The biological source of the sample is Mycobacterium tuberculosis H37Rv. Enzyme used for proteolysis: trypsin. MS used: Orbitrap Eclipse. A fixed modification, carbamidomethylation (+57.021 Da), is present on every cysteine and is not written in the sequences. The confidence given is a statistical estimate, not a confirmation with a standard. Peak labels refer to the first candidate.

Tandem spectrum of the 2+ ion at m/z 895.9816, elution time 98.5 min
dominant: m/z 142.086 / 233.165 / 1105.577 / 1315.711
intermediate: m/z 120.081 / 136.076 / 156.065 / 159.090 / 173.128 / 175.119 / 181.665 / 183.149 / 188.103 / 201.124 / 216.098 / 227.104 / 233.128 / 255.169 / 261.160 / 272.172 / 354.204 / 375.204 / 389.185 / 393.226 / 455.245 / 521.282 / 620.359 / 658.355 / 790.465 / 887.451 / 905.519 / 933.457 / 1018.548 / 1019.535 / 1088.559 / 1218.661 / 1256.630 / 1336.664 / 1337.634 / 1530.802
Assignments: 120.081 Imm-F, 173.128 int. IS-28, 175.119 y(1), 188.103 int. NT-28, 201.124 int. IS, 216.098 int. NT, 233.165 a(2), 261.160 b(2), 375.204 b(3), 393.226 y(3), 521.282 y(4), 620.359 y(5), 658.355 y(12)^2, 790.465 y(7), 887.451 b(8), 1018.548 y(9), 1088.559 y(10)-17, 1105.577 y(10), 1218.661 y(11), 1315.711 y(12), 1530.802 y(14)
Peptide matches:
1. FINTPISNNGLVQAFR [99%]
Monoisotopic mass: 1789.9475 Da | Intensity explained: 62% | Cleavages seen: 12 of 15 | Organism: Mycobacterium tuberculosis | Observed mass: 1789.949 Da | Stretches of unproven order: F1-I2, G10-L11, A14-F15